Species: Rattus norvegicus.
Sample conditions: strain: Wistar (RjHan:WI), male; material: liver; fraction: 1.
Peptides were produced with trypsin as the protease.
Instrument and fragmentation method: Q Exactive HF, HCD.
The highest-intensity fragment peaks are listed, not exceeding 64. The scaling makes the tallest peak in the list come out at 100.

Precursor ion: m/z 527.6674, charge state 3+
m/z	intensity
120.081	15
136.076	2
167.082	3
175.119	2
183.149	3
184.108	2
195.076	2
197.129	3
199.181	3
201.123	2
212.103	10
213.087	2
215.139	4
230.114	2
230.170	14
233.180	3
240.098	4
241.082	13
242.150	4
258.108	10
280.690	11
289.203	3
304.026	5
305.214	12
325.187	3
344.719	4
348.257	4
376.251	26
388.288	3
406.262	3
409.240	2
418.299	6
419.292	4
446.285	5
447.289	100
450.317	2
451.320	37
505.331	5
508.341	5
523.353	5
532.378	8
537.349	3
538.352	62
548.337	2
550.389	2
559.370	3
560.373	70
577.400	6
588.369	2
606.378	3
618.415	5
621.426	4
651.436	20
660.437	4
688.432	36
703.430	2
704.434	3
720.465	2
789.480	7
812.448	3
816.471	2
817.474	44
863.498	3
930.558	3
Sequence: (+304.21)-AALQELLSK(+304.21), 0.99
Calculated mass: 1579.9794 Da | Mass error: +0.6 ppm | Matched intensity: 71% | Cleavages seen: 8 of 8 | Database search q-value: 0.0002 | Residues the ladder does not order: none
Marked peaks: 447.289 b2; 560.373 b3; 538.352 y2; 817.474 b5; 451.320 y1; 688.432 b4; 376.251 b1; 651.436 y3; 305.214 whole tag; 258.108 QE internal; 532.378 a3; 789.480 a5; 240.098 QE-18 internal; 419.292 a2; 242.150 LQ internal; 348.257 a1; 660.437 a4; 930.558 b6; 201.123 LS internal; 230.114 QE-28 internal